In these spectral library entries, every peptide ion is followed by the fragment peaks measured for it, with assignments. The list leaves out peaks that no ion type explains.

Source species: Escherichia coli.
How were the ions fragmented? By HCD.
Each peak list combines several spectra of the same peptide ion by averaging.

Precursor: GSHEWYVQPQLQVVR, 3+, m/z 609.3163
101.071	17	Imm-Q
102.055	8	Imm-E
110.071	8	Imm-H
136.076	24	Imm-Y
175.119	20	y1
411.161	9	b4
420.258	15	y7²⁺
501.315	11	y4
597.240	10	b5
614.398	20	y5
742.453	8	y6
760.303	25	b6
764.405	100	y12-NH3²⁺
839.509	76	y7
859.372	15	b7
Confidence: 99%